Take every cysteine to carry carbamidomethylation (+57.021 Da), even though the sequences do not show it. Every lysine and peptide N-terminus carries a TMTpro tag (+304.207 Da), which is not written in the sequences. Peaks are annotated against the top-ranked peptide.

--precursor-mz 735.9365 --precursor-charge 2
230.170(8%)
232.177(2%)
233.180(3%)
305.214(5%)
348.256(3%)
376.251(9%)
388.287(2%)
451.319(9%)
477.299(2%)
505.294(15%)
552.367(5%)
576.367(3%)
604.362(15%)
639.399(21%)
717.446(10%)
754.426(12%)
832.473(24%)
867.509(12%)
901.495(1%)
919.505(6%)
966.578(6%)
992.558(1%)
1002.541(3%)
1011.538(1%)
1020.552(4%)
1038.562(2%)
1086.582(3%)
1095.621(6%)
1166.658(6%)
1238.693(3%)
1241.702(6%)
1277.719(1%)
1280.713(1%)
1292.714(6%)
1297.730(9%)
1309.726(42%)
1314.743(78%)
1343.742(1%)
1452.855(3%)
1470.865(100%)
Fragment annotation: y1 = 451.319, y2 = 552.367, y3 = 639.399, y4 = 754.426, y5 = 867.509, y6 = 966.578, y7 = 1095.621, b1 = 376.251, b2 = 505.294, b3 = 604.362, b4 = 717.446, b5 = 832.473, b6 = 919.505, b7 = 1020.552, b6-H2O = 901.495, b7-H2O = 1002.541, a1 = 348.256, a2 = 477.299, a3 = 576.367, a7 = 992.558, precursor = 1470.865, whole tag = 305.214
Peptide call: AEVLDSTK
Estimated probability: 99%
Modifications: only the fixed ones
Formula: C52[13C]14H113N11[15N]4O21
Cleavages seen: 7 of 7
Protein's organism: Rattus norvegicus

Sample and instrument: The sample was taken from Rattus norvegicus. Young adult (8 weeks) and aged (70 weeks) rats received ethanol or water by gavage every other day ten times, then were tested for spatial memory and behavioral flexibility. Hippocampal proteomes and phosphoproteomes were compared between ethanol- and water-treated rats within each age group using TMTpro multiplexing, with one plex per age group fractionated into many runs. Experimental condition: material: hippocampus; time: young adult (8 weeks old at start); tmt mix: ethanol gavage and water gavage rats; fraction: 23. Peptides were produced with trypsin as the protease. The experiment used Q Exactive HF as its mass spectrometer.